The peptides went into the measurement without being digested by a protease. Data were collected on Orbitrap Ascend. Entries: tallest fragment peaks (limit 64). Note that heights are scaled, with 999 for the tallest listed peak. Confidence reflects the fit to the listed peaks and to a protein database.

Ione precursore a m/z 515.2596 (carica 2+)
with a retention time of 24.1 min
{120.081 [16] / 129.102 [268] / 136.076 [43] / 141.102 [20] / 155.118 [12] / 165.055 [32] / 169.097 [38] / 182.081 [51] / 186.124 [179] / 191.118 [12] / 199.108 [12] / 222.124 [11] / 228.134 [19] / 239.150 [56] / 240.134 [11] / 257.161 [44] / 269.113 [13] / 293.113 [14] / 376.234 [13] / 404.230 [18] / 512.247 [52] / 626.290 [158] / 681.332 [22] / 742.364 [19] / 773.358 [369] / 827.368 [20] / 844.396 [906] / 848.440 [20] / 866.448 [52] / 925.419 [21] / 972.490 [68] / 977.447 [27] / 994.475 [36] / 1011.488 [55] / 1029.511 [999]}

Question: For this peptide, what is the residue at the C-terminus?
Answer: Y, that is, tyrosine.

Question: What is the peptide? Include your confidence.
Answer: GKAFNSRSY
Confidence in the match: 0.85
Other possibilities: GKAFNRSSY, probability 0.10
The fragments do not clearly separate these candidates.

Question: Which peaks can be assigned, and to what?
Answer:
- immonium F, 120.081
- immonium Y, 136.076
- b(2)-NH3, 169.097
- y(1), 182.081
- b(2), 186.124
- b(3)-H2O, 239.150
- b(3)-NH3, 240.134
- b(3), 257.161
- y(2), 269.113
- a(4), 376.234
- b(4), 404.230
- y(4), 512.247
- y(5), 626.290
- y(6), 773.358
- y(7)-NH3, 827.368
- y(7), 844.396
- b(8), 848.440
- y(8), 972.490
- p, 1029.511

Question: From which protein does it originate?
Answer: Zinc finger protein 267 (ZNF267, Q14586), residues 666 to 674.

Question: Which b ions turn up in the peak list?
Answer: b2, b3, b4 and b8.